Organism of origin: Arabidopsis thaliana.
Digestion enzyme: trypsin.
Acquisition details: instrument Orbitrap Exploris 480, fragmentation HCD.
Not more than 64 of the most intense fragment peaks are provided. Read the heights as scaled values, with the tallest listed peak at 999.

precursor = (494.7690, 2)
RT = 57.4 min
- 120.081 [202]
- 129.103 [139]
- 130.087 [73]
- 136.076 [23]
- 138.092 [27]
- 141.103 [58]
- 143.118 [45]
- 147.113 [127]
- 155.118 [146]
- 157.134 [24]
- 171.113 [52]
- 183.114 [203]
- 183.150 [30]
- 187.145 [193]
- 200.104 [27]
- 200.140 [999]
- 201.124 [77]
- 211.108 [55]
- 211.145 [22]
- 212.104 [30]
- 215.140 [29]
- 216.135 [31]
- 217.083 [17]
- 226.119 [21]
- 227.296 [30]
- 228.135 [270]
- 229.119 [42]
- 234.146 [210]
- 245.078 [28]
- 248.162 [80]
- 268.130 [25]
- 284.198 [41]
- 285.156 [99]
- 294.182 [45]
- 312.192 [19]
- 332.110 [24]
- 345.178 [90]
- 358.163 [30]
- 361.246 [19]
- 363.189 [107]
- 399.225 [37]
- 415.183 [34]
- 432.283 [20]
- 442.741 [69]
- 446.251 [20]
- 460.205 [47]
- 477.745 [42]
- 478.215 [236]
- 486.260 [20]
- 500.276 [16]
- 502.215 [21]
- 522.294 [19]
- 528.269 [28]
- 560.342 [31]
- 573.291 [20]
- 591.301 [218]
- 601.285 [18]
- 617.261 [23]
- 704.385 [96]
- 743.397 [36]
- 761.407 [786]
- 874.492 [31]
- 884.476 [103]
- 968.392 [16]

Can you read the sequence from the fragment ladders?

The neutral mass is 987.523 Da for the 2+ precursor at m/z 494.7690.

y ions: C-terminus first, starting mass water plus a proton (19.018):
y1 147.113: +128.095 = K
y2 234.146: +87.033 = S
y3 363.189: +129.043 = E
y4 478.215: +115.026 = D
y5 591.301: +113.086 = L/I
y6 704.385: +113.084 = L/I
y7 761.407: +57.022 = G
y8 874.492: +113.085 = L/I
What remains between the final y ion and the whole peptide (MH+)? 114.04 = N

With a proton (1.007) as the starting point, the b ladder from the N-terminus reads:
b2 228.135: +227.128 = a gap (could be A + R, or L/I + N, or Q + V, in either order)
b3 285.156: +57.021 = G

Sequence matched: NLGLIDESK (theoretical mass 987.524 Da). The mass differences alone cannot distinguish L from I.

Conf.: 0.99
Peak identities:
- 129.10: y(1)-H2O
- 130.09: y(1)-NH3
- 143.12: internal LG-CO
- 147.11: y(1)
- 171.11: internal LG
- 200.14: a(2)
- 201.12: internal ID-CO
- 211.11: b(2)-NH3
- 216.14: y(2)-H2O
- 217.08: internal ES
- 228.14: b(2)
- 229.12: internal ID
- 234.15: y(2)
- 245.08: internal DE
- 268.13: b(3)-NH3
- 284.20: internal LGL
- 285.16: b(3)
- 332.11: internal DES
- 345.18: y(3)-H2O
- 358.16: internal IDE
- 363.19: y(3)
- 399.23: internal GLID
- 460.21: y(4)-H2O
- 478.22: y(4)
- 486.26: p-NH3^2+
- 573.29: y(5)-H2O
- 591.30: y(5)
- 704.39: y(6)
- 743.40: y(7)-H2O
- 761.41: y(7)
- 874.49: y(8)